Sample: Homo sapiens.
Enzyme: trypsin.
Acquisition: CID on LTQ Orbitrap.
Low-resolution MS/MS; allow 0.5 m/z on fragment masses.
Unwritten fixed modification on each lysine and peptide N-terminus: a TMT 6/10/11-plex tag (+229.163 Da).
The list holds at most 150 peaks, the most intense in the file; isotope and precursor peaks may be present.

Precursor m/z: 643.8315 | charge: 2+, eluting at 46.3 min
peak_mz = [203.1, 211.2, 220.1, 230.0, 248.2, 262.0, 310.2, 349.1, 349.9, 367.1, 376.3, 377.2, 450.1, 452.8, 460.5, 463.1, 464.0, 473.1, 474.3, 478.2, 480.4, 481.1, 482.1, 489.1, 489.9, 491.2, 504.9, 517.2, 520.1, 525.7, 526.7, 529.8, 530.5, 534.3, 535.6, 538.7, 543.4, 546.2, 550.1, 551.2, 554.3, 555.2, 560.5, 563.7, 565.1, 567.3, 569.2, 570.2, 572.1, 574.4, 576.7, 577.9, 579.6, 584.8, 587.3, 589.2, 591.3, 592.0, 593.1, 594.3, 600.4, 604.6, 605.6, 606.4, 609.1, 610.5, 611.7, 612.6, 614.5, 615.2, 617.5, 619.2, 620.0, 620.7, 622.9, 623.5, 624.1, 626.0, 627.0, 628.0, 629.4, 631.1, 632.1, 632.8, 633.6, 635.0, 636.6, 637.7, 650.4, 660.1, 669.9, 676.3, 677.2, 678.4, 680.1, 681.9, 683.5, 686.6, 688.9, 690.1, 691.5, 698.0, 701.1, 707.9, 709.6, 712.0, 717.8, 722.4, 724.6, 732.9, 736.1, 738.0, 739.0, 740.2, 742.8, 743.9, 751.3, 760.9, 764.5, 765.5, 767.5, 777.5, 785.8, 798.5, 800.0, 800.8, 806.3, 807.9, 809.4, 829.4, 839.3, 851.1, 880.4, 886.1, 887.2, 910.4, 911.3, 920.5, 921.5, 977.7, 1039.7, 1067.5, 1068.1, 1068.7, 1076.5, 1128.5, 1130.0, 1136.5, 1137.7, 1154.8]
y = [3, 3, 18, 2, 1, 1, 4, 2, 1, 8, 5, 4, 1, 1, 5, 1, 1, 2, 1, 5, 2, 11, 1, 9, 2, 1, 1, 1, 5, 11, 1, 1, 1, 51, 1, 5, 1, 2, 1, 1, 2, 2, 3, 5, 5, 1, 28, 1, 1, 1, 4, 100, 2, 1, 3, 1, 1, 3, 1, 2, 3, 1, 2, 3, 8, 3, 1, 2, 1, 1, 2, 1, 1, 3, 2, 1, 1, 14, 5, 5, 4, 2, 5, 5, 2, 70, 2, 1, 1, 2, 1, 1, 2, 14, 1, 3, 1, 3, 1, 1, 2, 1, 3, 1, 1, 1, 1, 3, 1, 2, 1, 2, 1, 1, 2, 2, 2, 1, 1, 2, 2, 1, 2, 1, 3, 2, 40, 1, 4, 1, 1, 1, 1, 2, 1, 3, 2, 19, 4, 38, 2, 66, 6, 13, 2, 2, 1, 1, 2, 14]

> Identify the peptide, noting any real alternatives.
FTSLQNFSN (very strong, 99%)

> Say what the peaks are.
203.1 is y2-NH3, 220.1 is y2, 367.1 is y3, 478.2 is b2, 481.1 is y4, 482.1 is y4 13C, 609.1 is y5, 635.0 is parent-H2O^2, 678.4 is b4, 722.4 is y6, 806.3 is b5, 809.4 is y7, 910.4 is y8, 911.3 is y8 13C, 920.5 is b6, 921.5 is b6 13C, 1067.5 is b7, 1154.8 is b8

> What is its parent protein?
Cell division cycle protein 27 homolog (CDC27, P30260), residues 170 to 178.

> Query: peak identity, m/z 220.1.
Ion: y2. m/z: 220.1. Corresponds to the last 2 residues (SN), charge 1+.

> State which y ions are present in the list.
y2, y3, y4, y5, y6, y7 and y8.